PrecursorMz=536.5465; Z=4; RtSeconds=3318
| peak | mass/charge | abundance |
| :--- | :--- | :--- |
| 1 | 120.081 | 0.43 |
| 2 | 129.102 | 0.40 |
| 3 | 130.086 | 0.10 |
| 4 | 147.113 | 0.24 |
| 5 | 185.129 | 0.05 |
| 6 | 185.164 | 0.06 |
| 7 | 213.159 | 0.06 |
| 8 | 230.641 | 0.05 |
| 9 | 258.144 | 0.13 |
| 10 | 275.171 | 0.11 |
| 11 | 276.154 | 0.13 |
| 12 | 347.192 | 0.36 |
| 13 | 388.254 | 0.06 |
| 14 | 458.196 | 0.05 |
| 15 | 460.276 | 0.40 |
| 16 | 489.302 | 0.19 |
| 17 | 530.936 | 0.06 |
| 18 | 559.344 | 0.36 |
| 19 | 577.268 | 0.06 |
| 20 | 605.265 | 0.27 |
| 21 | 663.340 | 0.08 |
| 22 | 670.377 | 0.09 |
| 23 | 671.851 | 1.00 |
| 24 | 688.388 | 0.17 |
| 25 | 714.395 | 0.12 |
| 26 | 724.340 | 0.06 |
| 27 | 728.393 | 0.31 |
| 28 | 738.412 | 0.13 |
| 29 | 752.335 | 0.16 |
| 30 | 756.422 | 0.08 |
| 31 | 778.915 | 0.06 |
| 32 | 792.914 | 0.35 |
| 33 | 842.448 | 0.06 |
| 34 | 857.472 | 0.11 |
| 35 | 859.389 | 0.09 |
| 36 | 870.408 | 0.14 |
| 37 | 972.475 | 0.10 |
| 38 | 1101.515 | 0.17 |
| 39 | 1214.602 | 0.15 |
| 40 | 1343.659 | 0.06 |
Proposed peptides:
1. KLELSENRISGDLEVLAEK	fairly confident
Chemical formula: C92H159N25O33
Intensity explained: 62%
Backbone bonds with an ion: 7 of 18
Measured neutral mass: 2142.157 Da
Labelled peaks:
  129.10 y1-H2O
  130.09 y1-NH3
  147.11 y1
  185.13 internal LA
  185.16 internal VL-CO
  213.16 internal VL
  230.64 y4^2+
  258.14 y2-H2O
  276.15 y2
  347.19 y3
  460.28 y4
  559.34 y5
  663.34 b12-NH3^2+
  670.38 y6-H2O
  671.85 b12^2+
  688.39 y6
  728.39 b13^2+
  792.91 b14^2+
  842.45 b15^2+

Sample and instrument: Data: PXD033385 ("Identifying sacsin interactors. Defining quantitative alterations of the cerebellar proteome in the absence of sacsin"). Organisms in this study: Homo sapiens and Mus musculus. Conditions of this sample: strain: C57BL/6; material: cerebellum; genotype: Sacs knockout; extract: whole tissue lysate (8 M urea); method: Orbitrap Exploris 480. Cleaved with trypsin. Fragmented by HCD.